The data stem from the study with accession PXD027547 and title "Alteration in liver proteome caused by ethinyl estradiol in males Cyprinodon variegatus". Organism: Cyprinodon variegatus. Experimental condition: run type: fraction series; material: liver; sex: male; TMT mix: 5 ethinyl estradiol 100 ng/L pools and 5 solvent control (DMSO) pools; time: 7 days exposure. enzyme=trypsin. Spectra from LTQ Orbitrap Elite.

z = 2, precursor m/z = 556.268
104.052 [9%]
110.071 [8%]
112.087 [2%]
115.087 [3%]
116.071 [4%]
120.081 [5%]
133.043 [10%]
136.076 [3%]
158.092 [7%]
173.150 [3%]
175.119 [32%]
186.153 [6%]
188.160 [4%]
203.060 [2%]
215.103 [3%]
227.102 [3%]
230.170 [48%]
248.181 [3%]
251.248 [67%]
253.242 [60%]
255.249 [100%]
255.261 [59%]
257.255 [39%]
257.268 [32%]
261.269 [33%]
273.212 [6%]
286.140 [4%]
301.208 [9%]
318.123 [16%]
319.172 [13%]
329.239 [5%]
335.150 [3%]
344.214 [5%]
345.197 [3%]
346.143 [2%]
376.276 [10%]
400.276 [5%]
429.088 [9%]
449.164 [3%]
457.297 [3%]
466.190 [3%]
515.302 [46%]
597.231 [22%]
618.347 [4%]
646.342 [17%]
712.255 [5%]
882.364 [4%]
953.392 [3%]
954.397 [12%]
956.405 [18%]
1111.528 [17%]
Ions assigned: y1 +R at 175.119 | y2 +C[+57.0215] at 335.150 | y3 +M at 466.190 | y4 +M at 597.231 | y5 +D at 712.255 | b1 +[+229.1629]-A at 301.208 | b2 +V at 400.276 | b3 +D at 515.302 | b4 +M at 646.342 | y1-NH3 at 158.092 | y2-NH3 at 318.123 | y3-NH3 at 449.164 | a1 at 273.212 | a4 at 618.347 | precursor at 1111.528 | int VDM at 346.143 | imm M at 104.052 | imm R-NH3 at 112.087 | imm C(cam) at 133.043 | intact tag at 230.170
First choice: [+229.1629]-AVDMMC[+57.0215]R, probability 99%
Modifications: a TMT 6/10/11-plex tag on the N-terminus and carbamidomethylation on C6 | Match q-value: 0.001 | Order taken from the database: none